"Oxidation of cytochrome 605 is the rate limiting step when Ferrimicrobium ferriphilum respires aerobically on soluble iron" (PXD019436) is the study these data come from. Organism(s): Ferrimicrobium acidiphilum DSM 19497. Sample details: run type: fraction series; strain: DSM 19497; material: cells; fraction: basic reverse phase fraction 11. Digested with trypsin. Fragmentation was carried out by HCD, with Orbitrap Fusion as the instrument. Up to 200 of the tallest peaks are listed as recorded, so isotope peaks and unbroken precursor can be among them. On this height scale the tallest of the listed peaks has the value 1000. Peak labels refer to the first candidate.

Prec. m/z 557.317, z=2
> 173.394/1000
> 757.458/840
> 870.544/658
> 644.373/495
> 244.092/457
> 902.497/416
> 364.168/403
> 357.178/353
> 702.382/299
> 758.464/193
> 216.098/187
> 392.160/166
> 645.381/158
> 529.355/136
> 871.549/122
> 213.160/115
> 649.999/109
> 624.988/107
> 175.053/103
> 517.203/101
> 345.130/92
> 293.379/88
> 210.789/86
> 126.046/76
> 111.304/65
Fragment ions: 644.373: y6+, 757.458: y7+ +L, 870.544: y8+ +L, 244.092: b2+ +NE, 357.178: b3+ +L, 216.098: a2+, 213.160: int VL, 645.381: y6+ M+1, 758.464: y7+ M+1, 871.549: y8+ M+1
Possible sequences: {"NELLDAVLAR": "90%"}
Elemental formula: C48H84N14O16; Monoisotopic mass: 1112.6190 Da; Explained intensity: 52%; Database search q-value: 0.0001; Measured neutral mass: 1112.619 Da; Order not shown by the fragments: N1-E2, D5-R10